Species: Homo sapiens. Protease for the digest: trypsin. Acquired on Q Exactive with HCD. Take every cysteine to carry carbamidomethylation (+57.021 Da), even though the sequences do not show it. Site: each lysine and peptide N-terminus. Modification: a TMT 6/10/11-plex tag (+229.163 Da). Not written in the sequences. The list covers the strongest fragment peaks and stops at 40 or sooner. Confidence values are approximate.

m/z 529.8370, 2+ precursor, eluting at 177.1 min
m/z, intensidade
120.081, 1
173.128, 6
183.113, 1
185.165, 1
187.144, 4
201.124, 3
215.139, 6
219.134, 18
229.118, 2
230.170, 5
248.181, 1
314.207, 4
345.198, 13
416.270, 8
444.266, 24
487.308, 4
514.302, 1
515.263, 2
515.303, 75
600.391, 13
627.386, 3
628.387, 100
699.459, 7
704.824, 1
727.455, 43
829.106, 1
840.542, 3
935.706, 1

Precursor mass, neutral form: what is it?
In daltons, 1057.659, from (m/z − 1.00728) × 2.

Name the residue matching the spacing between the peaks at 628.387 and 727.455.
The step is 99.068; valine (V) has residue mass 99.068 and matches it.

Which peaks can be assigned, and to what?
{"628.387": "b4", "515.303": "b3", "727.455": "b5", "444.266": "b2", "219.134": "y2", "345.198": "b1", "600.391": "a4", "416.270": "a2", "699.459": "a5", "215.139": "int. LT", "230.170": "intact tag", "187.144": "int. LT-CO", "314.207": "y3-H2O", "487.308": "a3", "201.124": "y2-H2O", "840.542": "b6"}

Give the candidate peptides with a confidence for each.
1. DVALVLTV (prob. 99%)

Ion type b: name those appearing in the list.
b1, b2, b3, b4, b5 and b6.

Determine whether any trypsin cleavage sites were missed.
No missed cleavages.

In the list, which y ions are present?
y2.